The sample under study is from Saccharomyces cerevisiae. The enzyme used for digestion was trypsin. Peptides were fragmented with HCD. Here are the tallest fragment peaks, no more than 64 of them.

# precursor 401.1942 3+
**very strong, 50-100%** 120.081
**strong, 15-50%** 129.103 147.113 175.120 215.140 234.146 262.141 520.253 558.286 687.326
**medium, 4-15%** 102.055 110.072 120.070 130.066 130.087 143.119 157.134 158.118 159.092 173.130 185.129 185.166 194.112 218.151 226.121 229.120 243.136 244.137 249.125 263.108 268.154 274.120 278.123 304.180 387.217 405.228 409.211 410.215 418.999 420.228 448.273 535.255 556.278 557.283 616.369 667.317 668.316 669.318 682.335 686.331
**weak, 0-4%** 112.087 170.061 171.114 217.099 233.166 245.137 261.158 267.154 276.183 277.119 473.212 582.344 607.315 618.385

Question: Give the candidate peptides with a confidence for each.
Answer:
* RFTDFDWSK 99%

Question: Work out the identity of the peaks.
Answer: 147.113 y1 +K, 234.146 y2 +S, 420.228 y3 +W, 535.255 y4 +D, 682.335 y5 +F, 304.180 b2 +RF, 405.228 b3 +T, 520.253 b4 +D, 667.317 b5 +F, 129.103 y1-H2O, 130.087 y1-NH3, 387.217 b3-H2O, 194.112 b3-H2O++, 276.183 a2, 249.125 int(FT), 274.120 int(WS), 112.087 Imm-R-NH3, 120.081 Imm-F, 159.092 Imm-W

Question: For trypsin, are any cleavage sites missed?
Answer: Missed sites: 1, after R1.